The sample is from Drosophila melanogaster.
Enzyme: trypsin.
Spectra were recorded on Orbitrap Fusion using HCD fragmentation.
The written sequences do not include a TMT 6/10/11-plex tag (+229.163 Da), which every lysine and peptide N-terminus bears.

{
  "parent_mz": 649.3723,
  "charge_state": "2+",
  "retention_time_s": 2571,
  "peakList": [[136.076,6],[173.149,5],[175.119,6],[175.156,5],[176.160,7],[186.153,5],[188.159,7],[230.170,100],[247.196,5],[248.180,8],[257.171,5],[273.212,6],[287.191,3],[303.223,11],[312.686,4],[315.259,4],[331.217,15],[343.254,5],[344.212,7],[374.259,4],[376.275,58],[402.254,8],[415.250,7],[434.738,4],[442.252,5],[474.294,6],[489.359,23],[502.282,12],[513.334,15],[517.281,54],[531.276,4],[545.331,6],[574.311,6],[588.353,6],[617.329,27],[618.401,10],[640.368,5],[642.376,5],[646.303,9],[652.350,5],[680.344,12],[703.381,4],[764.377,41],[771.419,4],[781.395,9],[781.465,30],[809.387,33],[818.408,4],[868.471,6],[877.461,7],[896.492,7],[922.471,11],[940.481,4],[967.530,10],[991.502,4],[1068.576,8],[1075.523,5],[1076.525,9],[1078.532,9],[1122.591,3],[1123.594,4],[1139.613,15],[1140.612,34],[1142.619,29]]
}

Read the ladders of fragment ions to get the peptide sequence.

Precursor: m/z 649.3723; charge: 2+; neutral mass: 1296.730 Da.

y series, read from the C-terminus, starting from water plus a proton (19.018):
y1 376.275: +357.257 = K(+229.16)
y2 489.359: +113.084 = L/I
y3 618.401: +129.042 = E
y4 781.465: +163.064 = Y
y5 896.492: +115.027 = D
y6 967.530: +71.038 = A
Last y ion to whole peptide (MH+): 330.21 = T with the terminal +229.16

b series, N-terminal end first, starting from the mass of a proton (1.007):
b1 331.217: +330.210 = T with the terminal +229.16
b2 402.254: +71.037 = A
b3 517.281: +115.027 = D
b4 680.344: +163.063 = Y
b5 809.387: +129.043 = E
b6 922.471: +113.084 = L/I
What is left from the last b ion to MH+ less water: 357.26 = K(+229.16)

This spectrum was matched to TADYELK, which has a computed mass of 1296.733 Da. Telling L from I takes more than these masses.

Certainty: secure, 99%
Fragment assignments: 136.08 is immonium Y, 230.17 is whole tag, 303.22 is a_1, 331.22 is b_1, 374.26 is a_2, 376.28 is y_1, 402.25 is b_2, 489.36 is y_2, 517.28 is b_3, 618.40 is y_3, 640.37 is precursor-H2O²⁺, 652.35 is a_4, 680.34 is b_4, 781.40 is a_5, 781.47 is y_4, 809.39 is b_5, 896.49 is y_5, 922.47 is b_6, 967.53 is y_6